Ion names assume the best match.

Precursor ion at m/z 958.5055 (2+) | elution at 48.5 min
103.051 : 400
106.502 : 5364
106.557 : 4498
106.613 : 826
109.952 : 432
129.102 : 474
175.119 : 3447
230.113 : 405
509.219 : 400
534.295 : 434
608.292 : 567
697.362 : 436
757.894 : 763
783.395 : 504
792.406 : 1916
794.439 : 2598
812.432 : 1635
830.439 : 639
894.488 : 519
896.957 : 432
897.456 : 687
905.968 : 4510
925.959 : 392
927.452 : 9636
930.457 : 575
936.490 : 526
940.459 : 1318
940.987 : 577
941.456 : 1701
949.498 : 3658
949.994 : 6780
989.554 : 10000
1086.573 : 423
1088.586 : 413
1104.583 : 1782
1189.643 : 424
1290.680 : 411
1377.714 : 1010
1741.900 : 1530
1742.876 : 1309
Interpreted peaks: 175.12 (y1), 794.44 (y14++), 812.43 (b7), 927.45 (b8), 949.50 (p-H2O++), 949.99 (p-NH3++), 989.55 (y9), 1086.57 (y10-H2O), 1104.58 (y10), 1741.90 (b16)
Best candidate: VNDREVVDGTVIAMNKR
ID confidence: probable, 90%
Precursor mass error: +1.0 ppm | Matched intensity: 56% | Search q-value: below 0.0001 | Precursor neutral mass: 1914.996 Da | Order not shown by the fragments: V1-D3, R4-V7, G9-K16

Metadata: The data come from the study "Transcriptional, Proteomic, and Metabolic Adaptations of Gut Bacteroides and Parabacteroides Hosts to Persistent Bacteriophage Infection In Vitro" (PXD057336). The protease used was trypsin. The spectra come from Orbitrap Exploris 480, and fragmentation was by HCD.